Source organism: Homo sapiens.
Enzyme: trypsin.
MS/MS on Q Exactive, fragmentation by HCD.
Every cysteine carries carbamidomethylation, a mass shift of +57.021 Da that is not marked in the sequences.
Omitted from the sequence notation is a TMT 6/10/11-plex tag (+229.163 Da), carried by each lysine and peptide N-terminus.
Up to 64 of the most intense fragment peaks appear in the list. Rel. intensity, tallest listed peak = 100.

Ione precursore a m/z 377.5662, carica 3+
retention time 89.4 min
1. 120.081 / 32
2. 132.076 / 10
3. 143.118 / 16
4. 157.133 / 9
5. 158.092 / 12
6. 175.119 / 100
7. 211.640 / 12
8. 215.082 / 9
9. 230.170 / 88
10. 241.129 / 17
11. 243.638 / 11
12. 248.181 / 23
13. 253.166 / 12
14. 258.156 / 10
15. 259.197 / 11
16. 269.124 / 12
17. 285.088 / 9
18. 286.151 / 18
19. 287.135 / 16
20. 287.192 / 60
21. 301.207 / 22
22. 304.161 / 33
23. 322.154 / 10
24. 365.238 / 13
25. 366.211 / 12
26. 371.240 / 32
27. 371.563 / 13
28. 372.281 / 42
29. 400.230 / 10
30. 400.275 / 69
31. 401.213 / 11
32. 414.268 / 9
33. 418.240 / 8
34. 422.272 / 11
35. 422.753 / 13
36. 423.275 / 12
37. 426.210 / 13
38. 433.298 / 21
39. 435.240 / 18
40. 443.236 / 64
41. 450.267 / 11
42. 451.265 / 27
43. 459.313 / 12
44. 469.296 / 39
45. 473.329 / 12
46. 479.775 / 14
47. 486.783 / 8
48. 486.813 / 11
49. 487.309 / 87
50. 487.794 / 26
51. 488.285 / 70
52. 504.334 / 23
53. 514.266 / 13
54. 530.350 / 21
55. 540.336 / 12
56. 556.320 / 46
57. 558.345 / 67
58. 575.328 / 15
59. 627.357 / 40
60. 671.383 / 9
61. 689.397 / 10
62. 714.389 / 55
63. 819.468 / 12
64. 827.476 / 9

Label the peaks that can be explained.
y1 +R (175.119), y2 +E (304.161), y6²⁺ (366.211), y7²⁺ +L (422.753), b1 +G (287.192), b2 +L (400.275), b3 +S (487.309), b4 +A (558.345), b6²⁺ +IR (414.268), y1-NH3 (158.092), y2-H2O (286.151), y2-NH3 (287.135), y3-NH3 (443.236), y4-NH3 (556.320), y5-NH3 (627.357), y6-NH3 (714.389), y7-NH3 (827.476), b3-H2O (469.296), b4-H2O (540.336), a1 (259.197), a2 (372.281), a3 (459.313), a4 (530.350), parent-H2O³⁺ (371.563), intact tag (230.170)

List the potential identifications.
1) GLSAIRER (99%)

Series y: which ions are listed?
y1, y2, y6 and y7.

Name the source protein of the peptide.
Apolipoprotein E (APOE, P02649), residues 191 to 198.